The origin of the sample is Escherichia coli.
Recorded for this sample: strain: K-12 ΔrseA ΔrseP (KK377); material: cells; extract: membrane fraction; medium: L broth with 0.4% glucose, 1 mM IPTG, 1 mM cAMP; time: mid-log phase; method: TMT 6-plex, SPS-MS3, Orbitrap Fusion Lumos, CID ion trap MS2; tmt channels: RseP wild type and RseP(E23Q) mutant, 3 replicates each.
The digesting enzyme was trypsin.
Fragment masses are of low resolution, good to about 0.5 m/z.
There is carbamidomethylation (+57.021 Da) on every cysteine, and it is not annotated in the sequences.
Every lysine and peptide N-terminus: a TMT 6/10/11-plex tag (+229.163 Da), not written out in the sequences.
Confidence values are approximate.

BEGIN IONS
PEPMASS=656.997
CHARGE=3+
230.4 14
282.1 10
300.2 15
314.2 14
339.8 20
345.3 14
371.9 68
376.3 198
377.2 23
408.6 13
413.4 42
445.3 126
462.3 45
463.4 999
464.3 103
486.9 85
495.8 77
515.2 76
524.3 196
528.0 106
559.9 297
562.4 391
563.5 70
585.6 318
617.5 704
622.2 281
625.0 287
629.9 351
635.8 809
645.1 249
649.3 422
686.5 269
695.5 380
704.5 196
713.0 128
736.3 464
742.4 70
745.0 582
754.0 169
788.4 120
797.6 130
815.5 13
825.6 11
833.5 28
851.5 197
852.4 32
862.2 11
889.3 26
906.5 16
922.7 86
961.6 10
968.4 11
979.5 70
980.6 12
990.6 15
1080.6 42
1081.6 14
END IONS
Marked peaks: y1 +K = 376.3, y2 +S = 463.4, y3 +V = 562.4, y4 +S = 649.3, y5 +S = 736.3, y6 +D = 851.5, y8 +GA = 979.5, y9 +T = 1080.6, b1 +M(ox) = 377.2, b4 +LHD = 742.4, b4++ = 371.9, b5 +M(ox) = 889.3, b6++ +T = 495.8, b7++ +G = 524.3, b8++ +A = 559.9, b9++ +D = 617.5, b11++ +SS = 704.5, b12++ +V = 754.0, b13++ +S = 797.6, y6-H2O = 833.5, b6-H2O++ = 486.9, b7-H2O++ = 515.2, b11-H2O++ = 695.5, b12-H2O++ = 745.0, y2-H2O or b5++ = 445.3, y2 13C = 464.3, y3 13C = 563.5, y6 13C = 852.4, y8 13C = 980.6, y9 13C = 1081.6
Sequence: M(ox)LHDM(ox)TGADSSVSK
Assignment confidence: 98%
Formula: C75[13C]8H139N19[15N]2O29S2; Cleavages seen: 11 of 13; From protein: Uncharacterized protein YheO (yheO, P64624); Species: Escherichia coli; Observed mass: 1967.969 Da